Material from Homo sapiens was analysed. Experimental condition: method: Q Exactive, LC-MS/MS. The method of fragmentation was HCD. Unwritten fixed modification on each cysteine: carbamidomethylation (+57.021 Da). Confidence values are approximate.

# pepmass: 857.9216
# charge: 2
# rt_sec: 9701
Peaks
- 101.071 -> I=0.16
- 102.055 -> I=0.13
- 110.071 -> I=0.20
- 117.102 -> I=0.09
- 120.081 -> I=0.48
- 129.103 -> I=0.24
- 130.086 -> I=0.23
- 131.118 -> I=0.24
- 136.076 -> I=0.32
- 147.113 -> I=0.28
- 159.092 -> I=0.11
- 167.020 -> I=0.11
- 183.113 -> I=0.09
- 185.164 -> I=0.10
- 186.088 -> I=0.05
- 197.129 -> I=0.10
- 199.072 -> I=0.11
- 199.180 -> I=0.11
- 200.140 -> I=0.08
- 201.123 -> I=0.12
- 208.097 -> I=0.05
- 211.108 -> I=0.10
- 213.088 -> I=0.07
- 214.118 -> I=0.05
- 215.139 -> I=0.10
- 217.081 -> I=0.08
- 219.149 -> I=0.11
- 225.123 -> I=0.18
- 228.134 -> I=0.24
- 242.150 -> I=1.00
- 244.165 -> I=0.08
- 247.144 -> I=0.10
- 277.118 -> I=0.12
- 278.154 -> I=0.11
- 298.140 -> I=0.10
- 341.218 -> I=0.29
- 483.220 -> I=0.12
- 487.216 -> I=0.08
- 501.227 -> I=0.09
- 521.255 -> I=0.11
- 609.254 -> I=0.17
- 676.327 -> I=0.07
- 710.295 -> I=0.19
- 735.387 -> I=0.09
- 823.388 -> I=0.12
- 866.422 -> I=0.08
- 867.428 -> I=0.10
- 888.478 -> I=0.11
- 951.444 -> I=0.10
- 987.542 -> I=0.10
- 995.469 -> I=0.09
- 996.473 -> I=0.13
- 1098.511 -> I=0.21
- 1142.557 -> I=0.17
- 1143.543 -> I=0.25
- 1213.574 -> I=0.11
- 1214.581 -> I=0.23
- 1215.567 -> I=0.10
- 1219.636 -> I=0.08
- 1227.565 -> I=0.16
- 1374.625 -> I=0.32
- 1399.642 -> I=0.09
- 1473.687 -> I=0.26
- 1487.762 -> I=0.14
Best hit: IQVFEFQLTSEDMK
Confidence in the match: 0.99
PTMs: none | Elemental formula: C77H119N17O25S | Calculated monoisotopic mass: 1713.8284 Da | Matched intensity: 57% | Bond coverage: 10 of 13 | Neutral mass: 1713.829 Da
Ion assignments: immonium Q 101.071; immonium E 102.055; immonium F 120.081; y1-H2O 129.103; y1-NH3 130.086; y1 147.113; internal LT-H2O 197.129; internal SE-H2O 199.072; internal QV-CO 200.140; internal LT 215.139; internal SE 217.081; internal VF-CO 219.149; b2-NH3 225.123; internal QV 228.134; b2 242.150; internal VF 247.144; internal FE 277.118; y2 278.154; b3 341.218; y5 609.254; y6 710.295; y7 823.388; y8 951.444; y9 1098.511; y10 1227.565; y11 1374.625; y12 1473.687